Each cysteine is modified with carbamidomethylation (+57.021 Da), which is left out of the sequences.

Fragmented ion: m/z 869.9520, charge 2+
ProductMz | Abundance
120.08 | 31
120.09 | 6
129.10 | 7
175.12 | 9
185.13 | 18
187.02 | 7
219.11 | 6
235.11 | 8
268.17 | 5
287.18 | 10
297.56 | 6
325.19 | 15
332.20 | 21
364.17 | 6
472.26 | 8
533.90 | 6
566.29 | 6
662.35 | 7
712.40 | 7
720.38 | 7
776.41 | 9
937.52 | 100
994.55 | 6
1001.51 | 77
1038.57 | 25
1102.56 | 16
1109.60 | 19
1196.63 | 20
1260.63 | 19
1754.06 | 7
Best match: IAFFSATPQGGGVALM(+15.99)R 99%
PTMs: oxidation on M16
Mass error: +1.3 ppm
Bond coverage: 8 of 16
Order not fixed by the main ion series: I1-A2, P8-Q9, G10-M16
Peak identities: 937.52: y10-CH4SO | 1001.51: y10 | 120.08: F immonium | 1038.57: y11-CH4SO | 332.20: b3 | 1196.63: y13-CH4SO | 1260.63: y13 | 1109.60: y12-CH4SO | 185.13: b2 | 1102.56: y11 | 776.41: y8 | 175.12: y1 | 235.11: int(FS) | 566.29: b5 | 219.11: int(AF)

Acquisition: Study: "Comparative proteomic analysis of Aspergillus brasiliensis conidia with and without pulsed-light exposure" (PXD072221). organism=Aspergillus brasiliensis CBS 101740. Sample conditions: strain: CBS 101740; material: conidia; treatment: untreated control; dose: 0 J/cm2. Digestion of the proteins employed trypsin. The instrument used was Q Exactive HF.